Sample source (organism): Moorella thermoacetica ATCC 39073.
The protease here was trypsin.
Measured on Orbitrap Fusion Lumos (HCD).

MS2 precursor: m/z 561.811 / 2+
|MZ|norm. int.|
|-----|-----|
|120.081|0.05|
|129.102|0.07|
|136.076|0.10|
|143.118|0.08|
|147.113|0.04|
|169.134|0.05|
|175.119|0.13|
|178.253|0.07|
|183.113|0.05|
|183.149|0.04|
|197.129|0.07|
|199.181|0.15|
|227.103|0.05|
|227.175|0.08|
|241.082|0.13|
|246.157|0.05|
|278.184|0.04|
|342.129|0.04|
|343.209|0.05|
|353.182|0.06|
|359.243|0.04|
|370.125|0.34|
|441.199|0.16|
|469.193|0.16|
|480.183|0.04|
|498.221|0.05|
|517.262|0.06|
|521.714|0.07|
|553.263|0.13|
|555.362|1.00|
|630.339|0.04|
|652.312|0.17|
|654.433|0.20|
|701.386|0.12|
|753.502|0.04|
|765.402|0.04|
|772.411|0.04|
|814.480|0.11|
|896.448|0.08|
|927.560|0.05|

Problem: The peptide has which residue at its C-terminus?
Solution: Arginine (R).

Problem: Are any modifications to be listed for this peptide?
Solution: Yes. To report: cyclisation to pyroglutamate on the N-terminus.

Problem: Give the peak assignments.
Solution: y5 555.362, b3 370.125, y6 654.433, b4 469.193, a4 441.199, b2 241.082, y1 175.119, internal VP 197.129, y2 246.157, internal VP-CO 169.134, y5++ 278.184, y7 753.502, a3 342.129, y3 359.243

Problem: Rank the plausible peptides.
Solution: (pyro)-QEEVVPVLAR - confident, 99%

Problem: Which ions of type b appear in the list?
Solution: b2, b3 and b4.